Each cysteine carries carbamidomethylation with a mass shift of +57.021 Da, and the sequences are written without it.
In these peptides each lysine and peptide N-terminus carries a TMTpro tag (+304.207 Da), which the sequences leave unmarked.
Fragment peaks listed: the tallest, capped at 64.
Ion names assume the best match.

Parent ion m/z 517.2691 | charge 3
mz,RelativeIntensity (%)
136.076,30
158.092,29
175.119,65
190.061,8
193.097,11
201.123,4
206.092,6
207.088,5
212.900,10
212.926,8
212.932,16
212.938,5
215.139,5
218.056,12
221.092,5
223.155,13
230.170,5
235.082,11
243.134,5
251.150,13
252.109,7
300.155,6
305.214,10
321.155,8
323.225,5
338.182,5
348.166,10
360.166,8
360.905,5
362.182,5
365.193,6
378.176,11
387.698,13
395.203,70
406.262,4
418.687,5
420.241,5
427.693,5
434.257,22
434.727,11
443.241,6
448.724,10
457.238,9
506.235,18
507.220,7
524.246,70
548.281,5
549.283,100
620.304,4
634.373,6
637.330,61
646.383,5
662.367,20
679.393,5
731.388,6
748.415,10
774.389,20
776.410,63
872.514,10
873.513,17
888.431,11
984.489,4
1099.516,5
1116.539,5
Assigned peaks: 175.119 = y1 +R, 338.182 = y2 +Y, 395.203 = y3 +G, 524.246 = y4 +E, 637.330 = y5 +L, 774.389 = y6 +H, 387.698 = y6^2+, 888.431 = y7 +N, 1116.539 = y9 +DL, 434.257 = b1 +E, 549.283 = b2 +D, 662.367 = b3 +L, 776.410 = b4 +N, 457.238 = b5^2+ +H, 158.092 = y1-NH3, 321.155 = y2-NH3, 378.176 = y3-NH3, 506.235 = y4-H2O, 507.220 = y4-NH3, 620.304 = y5-NH3, 984.489 = y8-NH3, 1099.516 = y9-NH3, 448.724 = b5-NH3^2+, 406.262 = a1, 634.373 = a3, 748.415 = a4, 193.097 = GY-CO internal, 215.139 = LE-CO internal, 221.092 = GY internal, 223.155 = HL-CO internal, 243.134 = LE internal, 251.150 = HL internal, 252.109 = NH internal, 300.155 = LEG internal, 365.193 = LNH internal, 136.076 = imm(Y), 305.214 = cleaved tag
Rank 1: EDLNHLEGYR
Confidence: 99%
Modifications: only the fixed ones
Calculated mass: 1548.7857 Da
Precursor mass error: -0.2 ppm
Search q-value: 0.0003
Source protein: Nudix hydrolase 15 (Nudt15, A0ABK0M5Z8)
Protein's organism: Rattus norvegicus
Measured neutral mass: 1548.785 Da

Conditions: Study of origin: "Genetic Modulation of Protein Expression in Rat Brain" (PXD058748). Organism(s): Rattus norvegicus. Sample details: material: whole brain. The proteins underwent trypsin digestion. Instrument and fragmentation method: Orbitrap Fusion, HCD.